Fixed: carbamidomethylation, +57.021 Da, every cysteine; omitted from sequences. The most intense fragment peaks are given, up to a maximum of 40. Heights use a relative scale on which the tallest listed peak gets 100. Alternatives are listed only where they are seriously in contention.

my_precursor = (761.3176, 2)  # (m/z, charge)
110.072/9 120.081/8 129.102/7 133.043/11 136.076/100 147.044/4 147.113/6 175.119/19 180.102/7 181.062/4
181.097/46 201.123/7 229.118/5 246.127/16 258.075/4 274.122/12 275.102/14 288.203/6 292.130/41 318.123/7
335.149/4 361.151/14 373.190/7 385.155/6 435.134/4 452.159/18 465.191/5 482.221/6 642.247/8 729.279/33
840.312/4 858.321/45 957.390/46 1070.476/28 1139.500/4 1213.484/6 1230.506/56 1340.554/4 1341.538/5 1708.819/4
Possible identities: {"YQCLVESCFCR": 0.99}
Modifications: only the fixed ones
Calculated monoisotopic mass: 1520.6210 Da
Mass error: -0.3 ppm
Share of listed intensity explained: 78%
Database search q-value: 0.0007
Observed mass: 1520.621 Da
Order taken from the database: Y1-Q2
Fragment ions:
110.072/9[?] 120.081/8[immonium F] 129.102/7[?] 133.043/11[immonium C(cam)] 136.076/100[immonium Y] 147.044/4[?] 147.113/6[?] 175.119/19[y1] 180.102/7[?] 181.062/4[?]
181.097/46[?] 201.123/7[internal VE-CO] 229.118/5[internal VE] 246.127/16[?] 258.075/4[?] 274.122/12[b2-H2O] 275.102/14[b2-NH3] 288.203/6[?] 292.130/41[b2] 318.123/7[y2-NH3]
335.149/4[y2] 361.151/14[?] 373.190/7[internal CLV] 385.155/6[?] 435.134/4[b3-NH3] 452.159/18[b3] 465.191/5[y3-NH3] 482.221/6[y3] 642.247/8[y4] 729.279/33[y5]
840.312/4[y6-H2O] 858.321/45[y6] 957.390/46[y7] 1070.476/28[y8] 1139.500/4[?] 1213.484/6[y9-NH3] 1230.506/56[y9] 1340.554/4[y10-H2O] 1341.538/5[y10-NH3] 1708.819/4[?]

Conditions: Species listed for the study: Spodoptera frugiperda and Trichoplusia ni. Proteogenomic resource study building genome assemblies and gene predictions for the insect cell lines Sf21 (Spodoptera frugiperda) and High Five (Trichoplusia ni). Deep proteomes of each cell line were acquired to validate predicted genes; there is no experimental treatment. The peptides result from digestion with trypsin. Processing: isotope clusters collapsed and converted to charge 1; other peaks left as measured.